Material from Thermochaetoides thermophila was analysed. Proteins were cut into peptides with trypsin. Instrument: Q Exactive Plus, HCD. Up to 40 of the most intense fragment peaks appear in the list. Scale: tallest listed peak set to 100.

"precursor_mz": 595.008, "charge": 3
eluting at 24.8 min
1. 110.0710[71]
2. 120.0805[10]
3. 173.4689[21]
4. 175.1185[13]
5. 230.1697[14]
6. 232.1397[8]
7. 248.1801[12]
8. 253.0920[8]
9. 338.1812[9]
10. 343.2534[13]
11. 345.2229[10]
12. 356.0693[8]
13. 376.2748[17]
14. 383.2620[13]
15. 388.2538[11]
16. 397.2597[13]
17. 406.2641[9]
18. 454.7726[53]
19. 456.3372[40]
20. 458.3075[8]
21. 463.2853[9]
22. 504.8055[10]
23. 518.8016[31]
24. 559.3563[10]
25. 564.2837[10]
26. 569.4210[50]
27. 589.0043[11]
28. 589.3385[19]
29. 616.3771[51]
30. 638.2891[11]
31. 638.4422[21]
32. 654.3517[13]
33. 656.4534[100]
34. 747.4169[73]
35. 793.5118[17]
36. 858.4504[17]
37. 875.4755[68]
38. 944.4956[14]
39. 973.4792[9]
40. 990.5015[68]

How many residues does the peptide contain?
14 amino acid residues.

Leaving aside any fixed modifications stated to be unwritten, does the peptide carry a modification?
Yes, the peptide has a TMT 6/10/11-plex tag on the N-terminus and deamidation on N6.

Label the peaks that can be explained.
m/z 175.12: y1
m/z 232.14: y2
m/z 345.22: y3
m/z 458.31: y4
m/z 559.36: y5
m/z 616.38: y6
m/z 747.42: y7
m/z 875.48: y8
m/z 990.50: y9
m/z 564.28: y10++
m/z 343.25: b1
m/z 456.34: b2
m/z 569.42: b3
m/z 656.45: b4
m/z 793.51: b5
m/z 397.26: b5++
m/z 454.77: b6++
m/z 518.80: b7++
m/z 858.45: y8-NH3
m/z 973.48: y9-NH3
m/z 638.44: b4-H2O
m/z 388.25: b5-H2O++
m/z 654.35: b10-H2O++
m/z 589.00: p-H2O+++
m/z 253.09: int. HN(+0.98)
m/z 338.18: int. ISH
m/z 110.07: H immonium
m/z 230.17: intact tag
m/z 589.34: p-H2O+++ iso1

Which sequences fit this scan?
1. (+229.16)-LLISHN(+0.98)QMGTIIGR | 0.99

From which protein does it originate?
K Homology domain-containing protein (CTHT_0025510, G0S5Z9, Chaetomium thermophilum), residues 141 to 154.

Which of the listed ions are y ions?
y1, y2, y3, y4, y5, y6, y7, y8, y9 and y10.

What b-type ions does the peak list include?
b1, b2, b3, b4, b5, b6 and b7.